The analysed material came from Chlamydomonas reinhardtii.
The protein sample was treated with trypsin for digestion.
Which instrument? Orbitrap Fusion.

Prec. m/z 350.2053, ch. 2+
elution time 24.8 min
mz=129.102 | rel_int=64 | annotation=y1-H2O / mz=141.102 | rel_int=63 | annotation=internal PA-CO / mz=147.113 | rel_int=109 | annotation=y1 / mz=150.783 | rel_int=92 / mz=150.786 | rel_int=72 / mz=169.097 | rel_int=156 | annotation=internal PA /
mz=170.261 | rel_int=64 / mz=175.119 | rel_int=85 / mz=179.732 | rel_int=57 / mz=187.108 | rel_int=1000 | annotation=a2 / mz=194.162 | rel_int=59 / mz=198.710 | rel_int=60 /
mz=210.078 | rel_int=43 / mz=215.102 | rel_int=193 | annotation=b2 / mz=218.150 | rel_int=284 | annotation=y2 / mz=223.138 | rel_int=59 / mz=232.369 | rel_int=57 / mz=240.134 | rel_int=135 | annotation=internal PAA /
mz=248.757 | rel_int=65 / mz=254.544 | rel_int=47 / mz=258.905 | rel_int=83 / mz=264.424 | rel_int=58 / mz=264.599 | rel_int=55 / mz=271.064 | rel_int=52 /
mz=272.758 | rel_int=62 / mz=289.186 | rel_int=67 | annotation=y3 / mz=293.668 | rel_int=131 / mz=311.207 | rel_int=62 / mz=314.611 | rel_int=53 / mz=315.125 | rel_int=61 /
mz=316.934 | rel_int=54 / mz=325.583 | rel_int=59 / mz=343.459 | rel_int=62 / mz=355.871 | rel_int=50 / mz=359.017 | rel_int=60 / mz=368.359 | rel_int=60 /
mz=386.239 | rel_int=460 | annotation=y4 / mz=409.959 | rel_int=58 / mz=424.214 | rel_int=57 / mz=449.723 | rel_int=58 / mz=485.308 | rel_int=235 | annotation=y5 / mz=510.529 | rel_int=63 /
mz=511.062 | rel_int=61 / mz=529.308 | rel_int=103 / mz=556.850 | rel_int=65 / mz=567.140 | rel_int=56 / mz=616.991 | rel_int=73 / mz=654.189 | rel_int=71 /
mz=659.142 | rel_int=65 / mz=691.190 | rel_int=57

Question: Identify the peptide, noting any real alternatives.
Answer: DVVPAAK
Conf.: 99%